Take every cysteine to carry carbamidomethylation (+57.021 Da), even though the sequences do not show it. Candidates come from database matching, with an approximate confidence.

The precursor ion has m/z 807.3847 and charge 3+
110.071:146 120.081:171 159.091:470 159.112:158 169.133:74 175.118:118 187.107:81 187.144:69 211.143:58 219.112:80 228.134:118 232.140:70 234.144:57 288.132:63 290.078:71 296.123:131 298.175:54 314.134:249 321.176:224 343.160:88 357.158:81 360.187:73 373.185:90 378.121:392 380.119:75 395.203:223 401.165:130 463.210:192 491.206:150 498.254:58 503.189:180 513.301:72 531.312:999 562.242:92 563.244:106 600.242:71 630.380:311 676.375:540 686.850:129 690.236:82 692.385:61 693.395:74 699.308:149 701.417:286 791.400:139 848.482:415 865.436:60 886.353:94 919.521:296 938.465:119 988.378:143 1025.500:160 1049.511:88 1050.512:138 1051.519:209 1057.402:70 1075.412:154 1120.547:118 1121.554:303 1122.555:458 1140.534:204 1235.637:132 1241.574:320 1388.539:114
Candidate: VQDCPVCESPTDLAFAVPISSK (0.99)
Mods: only the fixed ones | Chemical formula: C104H166N26O36S2 | Calculated monoisotopic mass: 2419.1399 Da | Error: -3.2 ppm | Intensity explained: 42% | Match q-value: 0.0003 | Protein match: Uncharacterized protein LOC116293538 isoform X1 (LOC116293538, A0A6P8HKE0) | Neutral mass: 2419.132 Da
Assigned peaks: y2 234.14 | y3 321.18 | y5 531.31 | y6 630.38 | y7 701.42 | y8 848.48 | y9 919.52 | b2 228.13 | b3 343.16 | b4 503.19 | b5 600.24 | b6 699.31 | b8 988.38 | b9 1075.41 | b12 1388.54 | y5-H2O 513.30 | b9-H2O 1057.40 | int(ESP-H2O) 296.12 | int(PIS) 298.18 | int(ESP) 314.13 | int(CPV) 357.16 | int(SPTD) 401.17 | int(PTDLA) 498.25 | imm(F) 120.08

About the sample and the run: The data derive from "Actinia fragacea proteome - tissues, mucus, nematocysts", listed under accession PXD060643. Sample from Actinia fragacea. Sample conditions: material: nematocysts; extract: SDT buffer protein extract, trypsin digest. Enzymatic digestion was performed using trypsin. Data acquired on Q Exactive HF.